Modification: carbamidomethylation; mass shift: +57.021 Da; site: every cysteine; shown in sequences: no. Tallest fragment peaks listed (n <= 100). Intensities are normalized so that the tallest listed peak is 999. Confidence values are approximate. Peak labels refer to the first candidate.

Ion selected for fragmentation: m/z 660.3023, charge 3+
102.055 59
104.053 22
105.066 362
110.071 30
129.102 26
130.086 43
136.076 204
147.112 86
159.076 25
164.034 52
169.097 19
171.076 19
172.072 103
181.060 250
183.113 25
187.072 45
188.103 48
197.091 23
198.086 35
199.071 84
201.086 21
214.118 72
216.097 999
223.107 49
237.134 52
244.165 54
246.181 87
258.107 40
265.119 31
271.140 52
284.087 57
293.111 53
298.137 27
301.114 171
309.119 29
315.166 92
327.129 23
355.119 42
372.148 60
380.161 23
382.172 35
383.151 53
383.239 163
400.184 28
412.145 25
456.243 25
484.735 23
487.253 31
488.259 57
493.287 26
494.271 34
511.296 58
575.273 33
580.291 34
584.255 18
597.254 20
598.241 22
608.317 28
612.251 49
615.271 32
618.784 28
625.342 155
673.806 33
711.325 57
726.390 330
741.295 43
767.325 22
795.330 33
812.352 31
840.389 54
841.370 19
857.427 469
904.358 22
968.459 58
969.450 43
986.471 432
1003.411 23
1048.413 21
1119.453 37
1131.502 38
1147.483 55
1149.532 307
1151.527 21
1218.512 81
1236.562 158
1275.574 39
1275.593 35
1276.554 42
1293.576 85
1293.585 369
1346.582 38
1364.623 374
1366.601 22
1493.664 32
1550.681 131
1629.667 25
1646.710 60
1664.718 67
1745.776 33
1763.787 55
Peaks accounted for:
102.055	immonium E
104.053	immonium M
110.071	immonium H
129.102	y1-H2O
130.086	y1-NH3
136.076	immonium Y
147.112	y1
159.076	internal GE-CO
172.072	internal NG
187.072	internal GE
188.103	a2
198.086	b2-H2O
199.071	b2-NH3
201.086	internal EA
214.118	internal VN
216.097	b2
237.134	internal HV
246.181	y2
258.107	internal GEA
265.119	internal YE-CO
271.140	internal VNG
293.111	internal YE
298.137	b3-NH3
301.114	internal NGE
315.166	b3
372.148	internal NGEA
383.239	y3
400.184	internal VNGE
484.735	y8-H2O²⁺
493.287	y4-H2O
494.271	y4-NH3
511.296	y4
575.273	y9²⁺
598.241	b6-NH3
608.317	y5-NH3
615.271	b6
618.784	y10²⁺
625.342	y5
673.806	y12-H2O²⁺
726.390	y6
812.352	b9-H2O
857.427	y7
968.459	y8-H2O
969.450	y8-NH3
986.471	y8
1149.532	y9
1236.562	y10
1275.574	y11-H2O
1276.554	y11-NH3
1293.585	y11
1364.623	y12
1493.664	y13
1550.681	y14
1646.710	y15-H2O
1664.718	y15
1745.776	y16-H2O
1763.787	y16
Peptide call: SQVNGEAGSYEMTNQHVK (prob. 0.99)
Mods: none; Molecular formula: C81H127N25O31S; Monoisotopic mass: 1977.8851 Da; Precursor error: +0.0 ppm; Share of listed intensity explained: 75%; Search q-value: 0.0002; Precursor neutral mass: 1977.885 Da; Residues whose order the peaks leave open: S1-Q2

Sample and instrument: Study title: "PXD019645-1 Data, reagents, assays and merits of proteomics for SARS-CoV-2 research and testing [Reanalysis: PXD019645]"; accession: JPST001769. Proteins were digested with trypsin. The spectra were recorded on Orbitrap Fusion Lumos.